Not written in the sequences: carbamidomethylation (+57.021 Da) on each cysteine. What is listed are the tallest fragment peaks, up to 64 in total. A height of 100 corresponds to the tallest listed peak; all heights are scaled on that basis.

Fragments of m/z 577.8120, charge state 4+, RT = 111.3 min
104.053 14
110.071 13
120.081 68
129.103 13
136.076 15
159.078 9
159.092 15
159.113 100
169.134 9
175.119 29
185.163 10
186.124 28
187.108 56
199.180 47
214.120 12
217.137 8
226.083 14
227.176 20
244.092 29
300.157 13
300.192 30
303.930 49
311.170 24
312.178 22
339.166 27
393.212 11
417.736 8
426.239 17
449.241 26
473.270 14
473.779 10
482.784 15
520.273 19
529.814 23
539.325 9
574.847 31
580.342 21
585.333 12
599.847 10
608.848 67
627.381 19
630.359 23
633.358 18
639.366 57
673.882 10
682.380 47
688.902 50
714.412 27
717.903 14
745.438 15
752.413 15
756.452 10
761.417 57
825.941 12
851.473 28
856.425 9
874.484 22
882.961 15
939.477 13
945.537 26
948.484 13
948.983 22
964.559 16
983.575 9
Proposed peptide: SVLIMDGASAFGTIAIQLAHHR (99%)
Mods: none | Formula: C102H166N30O29S | Matched intensity: 57% | Cleavages seen: 16 of 21 | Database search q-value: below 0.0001 | Protein match: Quinone oxidoreductase-like protein 1 (Cryzl1, Q921W4) | Location: 147-168 | Taxon: Mus musculus | Observed mass: 2307.219 Da
What each peak is:
| m/z | ion |
|---|---|
| 175.119 | y1 +R |
| 312.178 | y2 +H |
| 449.241 | y3 +H |
| 520.273 | y4 +A |
| 633.358 | y5 +L |
| 761.417 | y6 +Q |
| 945.537 | y8 +AI |
| 473.270 | y8²⁺ |
| 529.814 | y9²⁺ +I |
| 580.342 | y10²⁺ +T |
| 608.848 | y11²⁺ +G |
| 682.380 | y12²⁺ +F |
| 717.903 | y13²⁺ +A |
| 882.961 | y17²⁺ |
| 948.484 | y18²⁺ +M |
| 187.108 | b2 +SV |
| 300.192 | b3 +L |
| 599.847 | y11-H2O²⁺ |
| 752.413 | y14-H2O²⁺ |
| 939.477 | y18-H2O²⁺ |
| 856.425 | b9-H2O |
| 159.113 | a2 |
| 159.078 | internal AS |
| 199.180 | internal LI-CO |
| 227.176 | internal LI |
| 244.092 | internal DGA |
| 104.053 | M immonium |
| 110.071 | H immonium |
| 120.081 | F immonium |
| 948.983 | y18²⁺ iso1 |

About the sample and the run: Organism of origin: Mus musculus. MTBE/MeOH/NH4Cl extraction; protein pellet lysed in urea, reduced, alkylated, trypsin digested, C18 desalted; nanoLC Q Exactive HF-X, DDA, positive mode. The digestion used trypsin. The fragmentation method was HCD, and the measurements were made on Q Exactive HF-X.